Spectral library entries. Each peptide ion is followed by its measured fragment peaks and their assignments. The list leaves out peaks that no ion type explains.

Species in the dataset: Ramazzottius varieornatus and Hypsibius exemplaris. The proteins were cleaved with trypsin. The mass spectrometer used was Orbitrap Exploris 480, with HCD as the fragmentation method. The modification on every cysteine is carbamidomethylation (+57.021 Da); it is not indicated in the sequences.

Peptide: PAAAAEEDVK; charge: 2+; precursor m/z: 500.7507
129.1025 22 y1-H2O+
141.1022 100 a2+
147.1130 23 y1+
169.0976 55 b2+
240.1351 54 b3+
246.1819 39 y2+
311.1707 26 b4+
690.3334 32 y6+
761.3713 28 y7+
832.4064 76 y8+
903.4519 84 y9+
Match confidence: almost certain

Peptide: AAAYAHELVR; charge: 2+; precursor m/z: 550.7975
115.0867 36 a2+
136.0761 57 imm(Y)
143.0816 78 b2+
175.1198 24 y1+
214.1189 62 b3+
327.1915 25 y5++
362.7083 38 y6++
444.2396 21 y7++
479.7614 35 y8++
515.2802 39 y9++
516.3119 27 y4+
653.3730 68 y5+
724.4156 100 y6+
887.4852 57 y7+
958.5172 55 y8+
Match confidence: almost certain